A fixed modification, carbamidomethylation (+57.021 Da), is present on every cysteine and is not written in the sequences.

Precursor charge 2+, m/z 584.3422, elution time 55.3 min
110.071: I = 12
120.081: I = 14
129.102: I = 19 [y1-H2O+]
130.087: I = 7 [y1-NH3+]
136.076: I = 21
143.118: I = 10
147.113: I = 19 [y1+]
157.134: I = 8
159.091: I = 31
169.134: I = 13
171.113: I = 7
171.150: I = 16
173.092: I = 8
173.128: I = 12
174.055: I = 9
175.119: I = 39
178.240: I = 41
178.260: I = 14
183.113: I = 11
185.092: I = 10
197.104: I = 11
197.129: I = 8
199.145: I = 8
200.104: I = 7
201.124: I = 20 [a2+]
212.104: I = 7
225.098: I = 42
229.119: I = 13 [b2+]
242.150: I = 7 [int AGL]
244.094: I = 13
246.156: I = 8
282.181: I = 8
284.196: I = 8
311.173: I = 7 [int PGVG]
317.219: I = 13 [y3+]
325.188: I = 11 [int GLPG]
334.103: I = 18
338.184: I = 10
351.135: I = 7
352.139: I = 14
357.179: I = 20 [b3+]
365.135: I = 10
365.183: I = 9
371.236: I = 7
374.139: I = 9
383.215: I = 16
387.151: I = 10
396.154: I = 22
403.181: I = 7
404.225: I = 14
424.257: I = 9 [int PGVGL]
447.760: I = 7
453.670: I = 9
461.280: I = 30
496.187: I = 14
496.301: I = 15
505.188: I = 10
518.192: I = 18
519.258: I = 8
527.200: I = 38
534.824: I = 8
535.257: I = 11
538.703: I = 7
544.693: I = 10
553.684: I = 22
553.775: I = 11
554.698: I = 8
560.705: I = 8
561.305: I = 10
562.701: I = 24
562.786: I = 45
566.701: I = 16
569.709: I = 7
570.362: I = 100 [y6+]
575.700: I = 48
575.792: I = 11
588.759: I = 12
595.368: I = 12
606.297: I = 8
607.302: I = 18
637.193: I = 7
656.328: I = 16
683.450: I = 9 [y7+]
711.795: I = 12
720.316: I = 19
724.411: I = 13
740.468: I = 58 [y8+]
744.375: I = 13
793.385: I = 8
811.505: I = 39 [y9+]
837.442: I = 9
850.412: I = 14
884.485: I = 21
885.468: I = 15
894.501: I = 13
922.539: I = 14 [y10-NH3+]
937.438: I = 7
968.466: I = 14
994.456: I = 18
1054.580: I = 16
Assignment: LDQAGLPGVGLK
Est. probability: 0.99
Modifications: none
Precursor error: +3.4 ppm
Intensity explained: 23%
Bonds covered: 7 of 11
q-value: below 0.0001
Measured neutral mass: 1166.670 Da
Stretches of unproven order: L1-D2, P7-V9, G10-L11

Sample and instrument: Sample origin: Moorella thermoacetica ATCC 39073. Sample conditions: strain: ATCC 39073. The proteins underwent trypsin digestion. The peptide ions were fragmented by HCD; the mass spectrometer was Orbitrap Fusion Lumos.